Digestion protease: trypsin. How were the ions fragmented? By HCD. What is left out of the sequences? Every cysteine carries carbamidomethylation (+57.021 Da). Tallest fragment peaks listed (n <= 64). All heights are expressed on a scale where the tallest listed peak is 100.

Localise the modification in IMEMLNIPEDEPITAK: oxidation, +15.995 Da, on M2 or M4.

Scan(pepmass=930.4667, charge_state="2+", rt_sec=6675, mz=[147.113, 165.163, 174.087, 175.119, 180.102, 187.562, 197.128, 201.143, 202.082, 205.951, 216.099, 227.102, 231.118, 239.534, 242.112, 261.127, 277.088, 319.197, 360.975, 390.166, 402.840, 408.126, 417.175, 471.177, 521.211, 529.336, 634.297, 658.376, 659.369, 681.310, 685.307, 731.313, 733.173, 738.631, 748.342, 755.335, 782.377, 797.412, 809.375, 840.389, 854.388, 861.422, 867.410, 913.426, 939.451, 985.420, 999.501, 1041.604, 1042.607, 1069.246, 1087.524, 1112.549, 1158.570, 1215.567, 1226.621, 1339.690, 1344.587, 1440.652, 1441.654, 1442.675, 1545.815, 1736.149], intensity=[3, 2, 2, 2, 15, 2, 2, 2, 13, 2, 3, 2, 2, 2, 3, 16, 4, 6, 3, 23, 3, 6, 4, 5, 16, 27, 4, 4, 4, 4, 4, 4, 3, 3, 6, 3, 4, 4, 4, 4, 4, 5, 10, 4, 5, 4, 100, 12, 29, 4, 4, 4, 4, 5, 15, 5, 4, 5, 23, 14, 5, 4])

Site: M2. Peptide: IM(+15.99)EMLNIPEDEPITAK. The ions b(2) at 261.127 and b(3) at 390.166 fit M2 and not M4.

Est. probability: 0.90
Marked peaks: y(9) = 999.501 | y(5) = 529.336 | b(3) = 390.166 | b(4) = 521.211 | b(2) = 261.127 | y(11) = 1226.621 | b(6) = 748.342 | y(3) = 319.197 | internal-M(+15.99)EM = 408.126 | y(12) = 1339.690 | b(7) = 861.422 | internal-PEDEPI = 681.310 | b(5) = 634.297 | y(6) = 658.376 | b(6)-NH3 = 731.313 | b(9) = 1087.524 | y(1) = 147.113 | b(2)-CH4SO = 197.128 | internal-PE = 227.102